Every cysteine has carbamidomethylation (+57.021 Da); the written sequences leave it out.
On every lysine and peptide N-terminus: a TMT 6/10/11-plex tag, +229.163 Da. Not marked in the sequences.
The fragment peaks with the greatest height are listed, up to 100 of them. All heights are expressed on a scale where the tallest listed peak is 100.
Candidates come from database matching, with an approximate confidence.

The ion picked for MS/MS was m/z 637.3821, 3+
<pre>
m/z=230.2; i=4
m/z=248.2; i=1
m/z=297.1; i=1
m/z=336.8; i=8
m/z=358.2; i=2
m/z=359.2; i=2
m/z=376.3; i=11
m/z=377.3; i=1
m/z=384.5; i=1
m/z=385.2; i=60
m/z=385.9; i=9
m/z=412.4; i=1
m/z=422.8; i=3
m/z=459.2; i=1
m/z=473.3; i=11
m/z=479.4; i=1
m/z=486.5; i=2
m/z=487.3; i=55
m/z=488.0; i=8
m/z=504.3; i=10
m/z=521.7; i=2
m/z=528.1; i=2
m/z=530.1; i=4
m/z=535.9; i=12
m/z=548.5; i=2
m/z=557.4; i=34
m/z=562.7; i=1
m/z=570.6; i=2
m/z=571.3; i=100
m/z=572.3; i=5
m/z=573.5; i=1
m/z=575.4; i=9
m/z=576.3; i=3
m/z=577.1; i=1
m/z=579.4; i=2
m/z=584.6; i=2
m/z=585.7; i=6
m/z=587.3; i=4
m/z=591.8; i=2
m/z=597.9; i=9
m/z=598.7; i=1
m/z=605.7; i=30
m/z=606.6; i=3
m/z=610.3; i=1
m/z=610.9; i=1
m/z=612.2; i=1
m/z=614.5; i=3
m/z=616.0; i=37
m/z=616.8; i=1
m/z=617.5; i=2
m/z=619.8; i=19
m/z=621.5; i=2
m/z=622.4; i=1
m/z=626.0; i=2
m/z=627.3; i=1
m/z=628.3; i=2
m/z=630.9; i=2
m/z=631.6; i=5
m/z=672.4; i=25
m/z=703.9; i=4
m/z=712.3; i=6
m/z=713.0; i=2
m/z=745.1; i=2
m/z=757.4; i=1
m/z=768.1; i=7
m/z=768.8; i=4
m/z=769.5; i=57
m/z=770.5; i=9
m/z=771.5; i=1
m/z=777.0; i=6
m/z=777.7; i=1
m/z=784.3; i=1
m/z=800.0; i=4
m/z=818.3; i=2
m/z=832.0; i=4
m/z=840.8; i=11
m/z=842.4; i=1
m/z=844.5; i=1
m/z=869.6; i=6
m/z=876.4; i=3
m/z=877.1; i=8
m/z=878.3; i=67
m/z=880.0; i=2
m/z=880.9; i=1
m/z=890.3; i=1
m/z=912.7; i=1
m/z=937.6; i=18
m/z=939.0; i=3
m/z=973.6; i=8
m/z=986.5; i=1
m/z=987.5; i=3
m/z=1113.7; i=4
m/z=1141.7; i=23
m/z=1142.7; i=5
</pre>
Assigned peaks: {"376.3": "y1+ +K", "504.3": "y2+ +Q", "575.4": "y3+ +A", "672.4": "y4+ +P", "336.8": "y4++", "769.5": "y5+ +P", "385.2": "y5++", "937.6": "y7+ +PA", "712.3": "y9++ +KE", "777.0": "y10++ +E", "358.2": "b1+ +Q", "487.3": "b2+ +E", "422.8": "b3++ +K", "973.6": "b4+ +E", "535.9": "b5++ +P", "1141.7": "b6+ +A", "571.3": "b6++", "619.8": "b7++ +P", "557.4": "y3-H2O+", "377.3": "y1+ isotope", "576.3": "y3+ isotope", "770.5": "y5+ isotope", "1142.7": "b6+ isotope"}
Peptide: QEKEPAPPAQK
Assignment confidence: 0.99
Formula: C77[13C]12H147N18[15N]3O24
Error: +0.2 ppm
Backbone bonds with an ion: 10 of 10
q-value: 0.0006
Precursor neutral mass: 1909.124 Da
Residues the ladder does not order: none

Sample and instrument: Organism(s): Paratrimastix pyriformis. Recorded for this sample: material: cells; tmt channels: differential centrifugation subcellular fractions (LOPIT). Digested with trypsin. MS instrument: Orbitrap Fusion | fragmentation: CID. Expect fragment mass errors of up to 0.5 m/z.